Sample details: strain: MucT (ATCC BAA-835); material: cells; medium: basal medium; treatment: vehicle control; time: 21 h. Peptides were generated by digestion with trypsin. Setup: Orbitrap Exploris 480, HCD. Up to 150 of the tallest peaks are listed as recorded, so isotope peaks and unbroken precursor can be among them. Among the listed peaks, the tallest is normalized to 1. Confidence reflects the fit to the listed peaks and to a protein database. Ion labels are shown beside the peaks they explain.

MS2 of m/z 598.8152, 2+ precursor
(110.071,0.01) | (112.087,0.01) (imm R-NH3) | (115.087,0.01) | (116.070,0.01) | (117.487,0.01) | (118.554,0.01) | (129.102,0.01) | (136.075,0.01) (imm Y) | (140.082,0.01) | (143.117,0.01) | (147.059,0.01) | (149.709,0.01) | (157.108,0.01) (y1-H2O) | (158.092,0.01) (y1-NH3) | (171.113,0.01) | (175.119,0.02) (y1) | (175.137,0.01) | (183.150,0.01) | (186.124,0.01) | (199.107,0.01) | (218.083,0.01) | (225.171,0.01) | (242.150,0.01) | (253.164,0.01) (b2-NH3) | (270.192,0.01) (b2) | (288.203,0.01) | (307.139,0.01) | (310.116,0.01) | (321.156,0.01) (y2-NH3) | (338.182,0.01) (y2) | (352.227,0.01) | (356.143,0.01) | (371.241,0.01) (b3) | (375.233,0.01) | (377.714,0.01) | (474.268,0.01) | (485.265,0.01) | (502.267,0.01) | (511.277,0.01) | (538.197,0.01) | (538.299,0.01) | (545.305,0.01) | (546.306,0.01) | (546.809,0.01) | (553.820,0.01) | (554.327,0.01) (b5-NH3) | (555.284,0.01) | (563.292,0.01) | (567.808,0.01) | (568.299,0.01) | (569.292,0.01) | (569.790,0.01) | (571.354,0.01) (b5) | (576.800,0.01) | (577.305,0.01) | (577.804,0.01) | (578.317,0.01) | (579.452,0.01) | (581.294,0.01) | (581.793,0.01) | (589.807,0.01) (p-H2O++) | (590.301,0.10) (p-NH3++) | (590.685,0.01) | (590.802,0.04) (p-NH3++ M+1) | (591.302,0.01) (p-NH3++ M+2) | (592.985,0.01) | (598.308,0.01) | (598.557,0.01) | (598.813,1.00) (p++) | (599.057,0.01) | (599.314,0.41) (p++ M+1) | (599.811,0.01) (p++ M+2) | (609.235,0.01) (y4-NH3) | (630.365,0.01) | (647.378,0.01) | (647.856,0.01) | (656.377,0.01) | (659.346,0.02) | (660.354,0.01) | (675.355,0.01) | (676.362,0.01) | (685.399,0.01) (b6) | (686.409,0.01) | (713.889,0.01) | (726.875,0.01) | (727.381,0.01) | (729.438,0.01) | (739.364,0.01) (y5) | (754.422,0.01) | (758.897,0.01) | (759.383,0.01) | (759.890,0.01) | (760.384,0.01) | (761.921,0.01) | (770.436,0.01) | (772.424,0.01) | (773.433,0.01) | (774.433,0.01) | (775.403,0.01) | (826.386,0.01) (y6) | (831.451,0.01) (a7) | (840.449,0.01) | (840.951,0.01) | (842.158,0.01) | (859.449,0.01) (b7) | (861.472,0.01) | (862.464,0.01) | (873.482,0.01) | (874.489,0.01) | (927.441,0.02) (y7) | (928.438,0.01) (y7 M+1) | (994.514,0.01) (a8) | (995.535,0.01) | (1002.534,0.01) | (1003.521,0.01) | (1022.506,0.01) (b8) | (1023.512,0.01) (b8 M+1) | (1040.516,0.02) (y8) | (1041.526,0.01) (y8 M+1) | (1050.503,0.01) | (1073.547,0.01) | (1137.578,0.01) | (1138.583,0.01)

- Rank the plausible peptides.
    RLTSINC[+71.0371]YR: 90%